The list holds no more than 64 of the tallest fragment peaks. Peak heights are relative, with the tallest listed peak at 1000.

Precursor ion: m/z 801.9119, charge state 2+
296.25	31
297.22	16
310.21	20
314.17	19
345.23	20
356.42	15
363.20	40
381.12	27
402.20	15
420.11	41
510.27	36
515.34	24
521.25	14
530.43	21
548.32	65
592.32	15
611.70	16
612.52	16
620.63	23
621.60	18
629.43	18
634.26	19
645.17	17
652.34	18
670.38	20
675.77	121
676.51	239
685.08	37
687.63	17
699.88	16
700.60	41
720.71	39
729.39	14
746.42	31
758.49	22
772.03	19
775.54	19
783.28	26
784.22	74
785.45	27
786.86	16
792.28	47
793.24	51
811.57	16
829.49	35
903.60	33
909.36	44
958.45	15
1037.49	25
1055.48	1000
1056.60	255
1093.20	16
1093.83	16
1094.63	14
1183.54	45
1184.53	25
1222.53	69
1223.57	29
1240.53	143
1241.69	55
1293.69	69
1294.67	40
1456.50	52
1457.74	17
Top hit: KSFNSSPILHEESK
Reliability: weak
Not ruled out: SFNSSPILHEESKK [very weak]
The evidence is split between these peptides.
Neutral mass: 1601.809 Da
Assigned peaks, assuming the first: b12-18^2+ at 676.51, y11 or b11 at 1240.53

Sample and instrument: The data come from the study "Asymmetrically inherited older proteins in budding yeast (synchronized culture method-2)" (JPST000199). Source species: Saccharomyces cerevisiae. The study seeks yeast proteins whose older copies are preferentially retained by mother cells at division, which may contribute to replicative aging. Virgin G1 cells were grown through one synchronized cycle while newly synthesized proteins were labelled with stable-isotope amino acids; mother and daughter cells were then separated and their proteomes analysed in three datasets, each fractionated. The sample: run type: fraction series; material: mother cells; time: one synchronized cell cycle from virgin G1 cells; fraction: 5. Protease: trypsin. Instrument: LTQ Orbitrap. Fragments were measured at unit resolution, so match them within 0.5 m/z.